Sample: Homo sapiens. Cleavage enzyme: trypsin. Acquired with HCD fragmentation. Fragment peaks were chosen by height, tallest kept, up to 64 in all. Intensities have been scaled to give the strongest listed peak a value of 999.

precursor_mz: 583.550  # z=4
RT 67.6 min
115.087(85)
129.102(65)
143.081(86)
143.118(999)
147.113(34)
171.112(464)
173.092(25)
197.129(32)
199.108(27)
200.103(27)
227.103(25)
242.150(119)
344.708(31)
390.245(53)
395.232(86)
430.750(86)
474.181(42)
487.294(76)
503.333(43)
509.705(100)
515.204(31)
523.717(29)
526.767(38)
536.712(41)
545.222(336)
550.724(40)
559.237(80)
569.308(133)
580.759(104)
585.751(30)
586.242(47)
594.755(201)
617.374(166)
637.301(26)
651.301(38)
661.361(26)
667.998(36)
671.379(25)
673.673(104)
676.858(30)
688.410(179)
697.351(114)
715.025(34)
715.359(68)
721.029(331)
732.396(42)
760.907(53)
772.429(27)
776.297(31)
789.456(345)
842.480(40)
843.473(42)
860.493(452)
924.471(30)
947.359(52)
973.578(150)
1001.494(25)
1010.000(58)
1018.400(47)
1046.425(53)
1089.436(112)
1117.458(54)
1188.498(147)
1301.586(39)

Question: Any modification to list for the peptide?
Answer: Yes, as follows: carbamidomethylation on C8.

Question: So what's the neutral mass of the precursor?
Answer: Mass (neutral) 2330.171 Da, computed as (m/z − 1.00728) × 4.

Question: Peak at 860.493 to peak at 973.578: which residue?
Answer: The gap amounts to 113.085; the matching residue is leucine or isoleucine (L/I) at residue mass 113.084.

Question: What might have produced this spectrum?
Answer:
1. AVAAGNSC[Carbamidomethyl]RQEDVIATANLSRK: almost certain

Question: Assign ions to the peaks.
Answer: y1 at 147.11, y3 at 390.25, y4 at 503.33, y5 at 617.37, y6 at 688.41, y6 2+ at 344.71, y7 at 789.46, y7 2+ at 395.23, y8 at 860.49, y8 2+ at 430.75, y9 at 973.58, y9 2+ at 487.29, y16 2+ at 924.47, y18 2+ at 1010.00, y18 3+ at 673.67, y19 3+ at 697.35, y20 3+ at 721.03, b2 at 171.11, b3 at 242.15, y1-H2O at 129.10, y6-NH3 at 671.38, y7-NH3 at 772.43, y8-H2O at 842.48, y8-NH3 at 843.47, y18-NH3 2+ at 1001.49, a2 at 143.12, internal AA-CO at 115.09, internal AA at 143.08, internal AT at 173.09, internal AAG at 200.10

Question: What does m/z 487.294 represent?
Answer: mz=487.294; ion=y9 2+; description=the last 9 residues (IATANLSRK), charge 2+

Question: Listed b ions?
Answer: b2 and b3.

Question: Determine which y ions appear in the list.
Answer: y1, y3, y4, y5, y6, y7, y8, y9, y16, y18, y19 and y20.

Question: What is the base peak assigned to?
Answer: The annotation at m/z 143.118 is a2, which stands for the first 2 residues (AV), charge 1+, minus CO.